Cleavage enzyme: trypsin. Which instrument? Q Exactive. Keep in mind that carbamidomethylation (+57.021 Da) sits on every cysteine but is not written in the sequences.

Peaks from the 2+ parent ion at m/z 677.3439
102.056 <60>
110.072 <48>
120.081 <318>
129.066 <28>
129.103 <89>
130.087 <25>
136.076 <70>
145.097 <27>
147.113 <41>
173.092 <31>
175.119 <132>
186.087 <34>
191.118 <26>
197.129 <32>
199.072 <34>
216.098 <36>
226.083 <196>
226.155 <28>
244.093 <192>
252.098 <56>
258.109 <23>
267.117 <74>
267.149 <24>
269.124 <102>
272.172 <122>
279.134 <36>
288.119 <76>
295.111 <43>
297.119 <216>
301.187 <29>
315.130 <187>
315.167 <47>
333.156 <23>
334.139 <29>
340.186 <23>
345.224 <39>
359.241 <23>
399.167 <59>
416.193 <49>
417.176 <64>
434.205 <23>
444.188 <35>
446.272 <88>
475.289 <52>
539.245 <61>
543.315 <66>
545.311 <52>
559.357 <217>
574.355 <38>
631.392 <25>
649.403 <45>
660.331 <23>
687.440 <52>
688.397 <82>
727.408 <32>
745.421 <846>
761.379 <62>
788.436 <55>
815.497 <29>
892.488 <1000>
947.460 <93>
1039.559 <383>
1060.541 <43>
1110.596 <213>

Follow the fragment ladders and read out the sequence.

With a charge of 2+, the precursor at m/z 677.3439 amounts to 1352.673 Da as a neutral molecule.

With water plus a proton (19.018) as the starting point, the y ladder from the C-terminus reads:
y1 175.119: +156.101 = R
y3 345.224: +170.105 = a gap consistent with A + V, or G + L/I
y4 446.272: +101.048 = T
y5 559.357: +113.085 = L/I
y6 688.397: +129.040 = E
y7 745.421: +57.024 = G
y8 892.488: +147.067 = F
y9 1039.559: +147.071 = F
y10 1110.596: +71.037 = A
MH+ exceeds the last y ion by 243.08, corresponding to a gap consistent with D + Q, or E + N, or G + W

b series from the N-terminal end, starting value H+ (1.007):
b2 244.093: +243.086 = a gap consistent with D + Q, or E + N, or G + W
b3 315.130: +71.037 = A

Result: [gap 243.086]AFFGELT[gap 170.105]R, incomplete where a mass is shown. Any L could be I.

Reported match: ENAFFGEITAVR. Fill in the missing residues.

EN accounts for the 243.086 gap (calc. 243.086).
AV accounts for the 170.105 gap (calc. 170.106).
The whole peptide comes to 1352.672 Da, against 1352.673 measured.

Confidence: 0.99
Peaks accounted for:
ion	m/z
y(1)	175.12
y(3)	345.22
y(4)	446.27
y(5)	559.36
y(6)	688.40
y(7)	745.42
y(8)	892.49
y(9)	1039.56
y(10)	1110.60
b(2)	244.09
b(3)	315.13
y(7)-H2O	727.41
b(2)-H2O	226.08
b(3)-H2O	297.12
b(4)-H2O	444.19
a(1)	102.06
a(2)	216.10
TA-CO internal	145.10
TA internal	173.09
NA internal	186.09
NAF internal	333.16
FGE internal	334.14
imm(F)	120.08
Likely co-fragmented peptide: MYIWTDADLAR/2 at m/z 677.83, with b(2) 295.11, y(3) 359.24, y(6) 660.33, y(7) 761.38, y(8) 947.46, y(9) 1060.54